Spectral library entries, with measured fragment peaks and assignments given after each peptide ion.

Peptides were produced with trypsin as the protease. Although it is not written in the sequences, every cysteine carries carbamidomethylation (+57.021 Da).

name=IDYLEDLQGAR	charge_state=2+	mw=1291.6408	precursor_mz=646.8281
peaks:
110.071 : 0.20
120.081 : 0.55
127.087 : 0.08
129.102 : 0.35
130.086 : 0.13
136.076 : 1.00 (Y immonium)
141.102 : 0.12
147.113 : 0.24
157.134 : 0.10
169.097 : 0.08
175.119 : 0.29 (y(1))
183.113 : 0.17
183.149 : 0.11
185.165 : 0.13
186.087 : 0.08
186.123 : 0.56
199.180 : 0.22
200.139 : 0.18
201.123 : 0.27 (a(2))
211.144 : 0.08
214.118 : 0.36
215.139 : 0.11
215.371 : 0.15
219.149 : 0.09
227.175 : 0.10
228.134 : 0.18
229.118 : 0.36 (b(2))
233.165 : 0.37
234.145 : 0.14
237.123 : 0.12
243.134 : 0.11
249.159 : 0.25
251.102 : 0.10
261.159 : 0.34
277.154 : 0.09
279.097 : 0.10
285.155 : 0.19
303.178 : 0.10 (y(3))
360.226 : 0.08
362.203 : 0.09
392.181 : 0.30 (b(3))
399.199 : 0.09
431.237 : 0.11 (y(4))
436.254 : 0.11
512.281 : 0.14
515.318 : 0.12
544.319 : 0.37 (y(5))
549.341 : 0.10
572.340 : 0.24
659.346 : 0.36 (y(6))
685.423 : 0.08
714.358 : 0.09
778.354 : 0.09
782.475 : 0.84
788.388 : 0.84 (y(7))
819.419 : 0.19
895.559 : 0.11
901.473 : 0.47 (y(8))
932.504 : 0.14
1009.609 : 0.12
1031.575 : 0.12
1064.535 : 0.39 (y(9))
1080.641 : 0.31
1179.560 : 0.32 (y(10))
Confidence in the match: high

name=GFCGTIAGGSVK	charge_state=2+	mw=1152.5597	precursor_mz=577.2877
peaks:
101.071 : 0.21 (int. AG-CO)
116.016 : 0.08
120.081 : 0.59 (F immonium)
129.066 : 0.07 (int. AG)
129.102 : 0.16 (y(1)-H2O)
130.086 : 0.14 (y(1)-NH3)
131.082 : 0.30 (int. GT-CO)
133.043 : 0.80 (C(cam) immonium)
147.113 : 0.22 (y(1))
157.133 : 0.09 (int. IA-CO)
159.076 : 0.23 (int. GT)
177.102 : 1.00 (a(2))
185.128 : 0.05 (int. IA)
200.102 : 0.06
205.097 : 0.22 (b(2))
215.044 : 0.17
218.059 : 0.12 (int. CG)
222.124 : 0.12
239.113 : 0.06
240.097 : 0.14
246.181 : 0.05 (y(2))
257.124 : 0.07
260.196 : 0.07
274.118 : 0.08
287.134 : 0.11
289.161 : 0.06
301.096 : 0.15 (int. CGT-H2O)
311.135 : 0.10
319.106 : 0.21 (int. CGT)
333.211 : 0.07 (y(3))
343.233 : 0.06
365.128 : 0.13 (b(3))
369.158 : 0.03
387.168 : 0.06
390.234 : 0.12 (y(4))
407.232 : 0.08
447.255 : 0.47 (y(5))
457.230 : 0.03
457.742 : 0.11
458.260 : 0.08
466.236 : 0.17 (y(10)-H2O²⁺)
475.241 : 0.09 (y(10)²⁺)
481.225 : 0.06
489.737 : 0.17
518.292 : 0.88 (y(6))
522.258 : 0.21
526.264 : 0.05
605.328 : 0.13
631.376 : 0.43 (y(7))
669.326 : 0.20
676.365 : 0.20
732.423 : 0.28 (y(8))
740.363 : 0.37
771.435 : 0.16 (y(9)-H2O)
786.413 : 0.06
787.397 : 0.14
789.445 : 0.99 (y(9))
804.422 : 0.09
851.393 : 0.14
868.420 : 0.08
915.453 : 0.11
931.466 : 0.11 (y(10)-H2O)
949.476 : 0.47 (y(10))
968.469 : 0.05
Confidence in the match: high

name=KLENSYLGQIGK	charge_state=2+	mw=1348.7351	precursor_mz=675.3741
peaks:
110.071 : 0.12
120.081 : 0.13
129.102 : 0.63 (y(1)-H2O)
130.086 : 0.06 (y(1)-NH3)
136.075 : 0.08 (Y immonium)
143.118 : 0.21
147.113 : 0.18 (y(1))
157.133 : 0.09
171.112 : 0.16
175.119 : 0.13
185.128 : 0.07
186.123 : 0.10 (y(2)-H2O)
201.123 : 0.07
204.134 : 0.33 (y(2))
214.523 : 0.10
215.138 : 0.06
216.097 : 0.16
233.165 : 0.07
240.134 : 0.09
258.144 : 0.22
261.158 : 0.06
276.155 : 0.30
284.196 : 0.07
287.134 : 0.25
311.171 : 0.08
317.217 : 0.14 (y(3))
327.129 : 0.06
329.181 : 0.10
345.139 : 0.20
347.192 : 0.17
353.217 : 0.07 (b(3)-H2O)
371.228 : 0.07 (b(3))
372.223 : 0.19
398.165 : 0.07
400.218 : 0.20
404.213 : 0.34
416.176 : 0.22
450.230 : 0.09
473.234 : 0.07
488.216 : 0.11
491.245 : 1.00
501.263 : 0.08
502.297 : 0.19 (y(5))
511.252 : 0.07
529.260 : 0.20
537.261 : 0.24
604.330 : 0.06
615.380 : 0.08 (y(6))
640.327 : 0.06
650.345 : 0.12
657.354 : 0.17
666.865 : 0.09 (parent-NH3²⁺)
764.388 : 0.22
838.366 : 0.11
848.454 : 0.10 (b(7))
865.442 : 0.15
975.424 : 0.08
979.479 : 0.23
1033.526 : 0.13 (b(9))
1049.481 : 0.08
1066.509 : 0.46
1108.560 : 0.21 (y(10))
1179.599 : 0.13
1221.648 : 0.12 (y(11))
Confidence in the match: high

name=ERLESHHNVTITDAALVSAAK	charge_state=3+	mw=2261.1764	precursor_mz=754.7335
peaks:
110.072 : 0.82 (H immonium)
120.081 : 0.19
129.102 : 0.51 (y(1)-H2O)
136.075 : 0.47
143.117 : 0.16
147.113 : 0.45 (y(1))
159.092 : 0.39
173.092 : 0.14
175.119 : 0.38
201.087 : 0.61
201.123 : 0.36 (y(2)-NH3)
230.113 : 0.34 (int. SAA)
244.129 : 0.60
244.164 : 0.34
262.151 : 0.31
284.161 : 0.16
284.196 : 0.15 (int. ALV)
303.351 : 0.27
314.171 : 0.49
376.219 : 0.18 (y(4))
445.215 : 0.41 (b(7)²⁺)
482.272 : 0.17
488.239 : 0.35 (int. HHNV)
502.238 : 1.00 (b(8)²⁺)
510.268 : 0.30 (b(4)-H2O)
528.276 : 0.17 (b(4))
537.775 : 0.41
551.773 : 0.68 (b(9)²⁺)
568.253 : 0.50
592.231 : 0.42
593.290 : 0.78 (b(10)-H2O²⁺)
602.291 : 0.35 (b(10)²⁺)
607.124 : 0.14
609.333 : 0.33
649.831 : 0.15 (b(11)-H2O²⁺)
654.293 : 0.14
690.322 : 0.49
690.383 : 0.15
697.812 : 0.39
719.406 : 0.14
724.371 : 0.15 (a(6))
745.352 : 0.17
745.861 : 0.42
749.057 : 0.35 (parent-NH3³⁺)
752.372 : 0.68 (b(6))
770.329 : 0.16
772.391 : 0.28
793.343 : 0.18
802.393 : 0.29 (b(14)²⁺)
836.391 : 0.57
837.910 : 0.50 (b(15)²⁺)
845.469 : 0.19 (y(9))
899.373 : 0.84
946.517 : 0.38 (y(10))
998.443 : 0.81
1009.444 : 0.15
1010.458 : 0.32
1036.501 : 0.45
1037.506 : 0.48
1059.603 : 0.33 (y(11))
1081.490 : 0.47
1135.496 : 0.44
1160.657 : 0.58 (y(12))
1194.584 : 0.17
Confidence in the match: high